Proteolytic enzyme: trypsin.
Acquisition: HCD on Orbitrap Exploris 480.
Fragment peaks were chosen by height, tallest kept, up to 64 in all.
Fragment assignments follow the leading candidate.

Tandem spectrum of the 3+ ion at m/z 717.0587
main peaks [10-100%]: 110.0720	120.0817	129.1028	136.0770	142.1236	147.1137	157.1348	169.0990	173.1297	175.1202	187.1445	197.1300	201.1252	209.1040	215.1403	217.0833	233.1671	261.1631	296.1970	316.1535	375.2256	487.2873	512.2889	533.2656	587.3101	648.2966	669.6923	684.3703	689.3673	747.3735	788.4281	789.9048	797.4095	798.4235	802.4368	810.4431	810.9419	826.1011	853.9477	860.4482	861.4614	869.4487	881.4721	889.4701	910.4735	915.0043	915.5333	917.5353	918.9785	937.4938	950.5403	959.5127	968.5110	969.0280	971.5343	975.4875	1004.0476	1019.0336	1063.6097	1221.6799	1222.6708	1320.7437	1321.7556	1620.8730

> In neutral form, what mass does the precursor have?
Result 2148.154 Da; calc: (m/z − 1.00728) × 3.

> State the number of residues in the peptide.
Length: 19 residues.

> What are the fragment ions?
Imm-H = 110.07, Imm-F = 120.08, y1-H2O = 129.10, Imm-Y = 136.08, y1 = 147.11, a2 = 187.14, b2-H2O = 197.13, b2 = 215.14, b3-H2O = 296.20, y3 = 375.23, y4 = 512.29, y6 = 788.43, y14++ = 810.44, b15-NH3++ = 810.94, b9-H2O = 910.47, y17-NH3++ = 959.51, y8 = 1063.61, y10 = 1221.68, y11 = 1320.74, y11 isotope = 1321.76, b15-NH3 = 1620.87

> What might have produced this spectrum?
ITVDTPAMVSAFKYLHDLK
Certainty: secure, 99%
Alternatives: none close
Looks chimeric with: LSDRYISDRFLPDKAIDLVDEAASR [z=4] - y1 = 175.12, b2 = 201.13, b3 = 316.15, y6 = 648.30, y7 = 747.37, y9 = 975.49